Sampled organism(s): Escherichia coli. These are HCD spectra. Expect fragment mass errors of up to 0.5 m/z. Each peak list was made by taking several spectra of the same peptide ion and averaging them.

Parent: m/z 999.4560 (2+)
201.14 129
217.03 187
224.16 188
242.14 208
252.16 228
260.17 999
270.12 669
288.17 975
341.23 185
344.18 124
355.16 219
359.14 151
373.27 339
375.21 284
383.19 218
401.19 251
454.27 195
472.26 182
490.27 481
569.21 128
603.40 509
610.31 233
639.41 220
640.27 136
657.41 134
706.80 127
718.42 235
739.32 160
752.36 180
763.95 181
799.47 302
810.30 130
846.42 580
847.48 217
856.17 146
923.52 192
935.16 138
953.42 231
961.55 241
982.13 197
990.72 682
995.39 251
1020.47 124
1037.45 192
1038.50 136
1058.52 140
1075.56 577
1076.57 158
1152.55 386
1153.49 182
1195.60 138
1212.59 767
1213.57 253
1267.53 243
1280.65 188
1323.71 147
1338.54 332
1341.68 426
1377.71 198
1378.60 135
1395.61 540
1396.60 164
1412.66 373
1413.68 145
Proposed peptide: ESAIANAEHNDGADIDDLK
Reliability: almost certain, 99%
Elemental formula: C81H128N24O35; Explained intensity: 79%; Protein match: Large ribosomal subunit protein uL22 (rplV, P61175); Position in protein: 52-70; Species: Escherichia coli; Order taken from the database: G12-A13, D17-K19
Peak assignments: {"y_3": 375.21, "y_4": 490.27, "y_5": 603.40, "y_6": 718.42, "y_8": 846.42, "y_9": 961.55, "y_10": 1075.56, "y_11": 1212.59, "y_12": 1341.68, "y_13": 1412.66, "y_13^2": 706.80, "y_14^2": 763.95, "y_15^2": 799.47, "y_16^2": 856.17, "y_18^2": 935.16, "b_2": 217.03, "b_3": 288.17, "b_4": 401.19, "b_5": 472.26, "b_7": 657.41, "b_9": 923.52, "b_10": 1037.45, "b_11": 1152.55, "b_13": 1280.65, "b_14": 1395.61, "y_2-18": 242.14, "y_10-17": 1058.52, "y_11-17": 1195.60, "b_3-18": 270.12, "b_4-18": 383.19, "b_5-18": 454.27, "b_6-17": 569.21, "b_7-18": 639.41, "b_10-17": 1020.47, "a_4": 373.27, "a_3 or y_2": 260.17, "precursor-18^2": 990.72, "y_8 M+1": 847.48, "b_10 M+1": 1038.50, "y_10 M+1": 1076.57, "b_11 M+1": 1153.49, "y_11 M+1": 1213.57, "b_14 M+1": 1396.60, "y_13 M+1": 1413.68}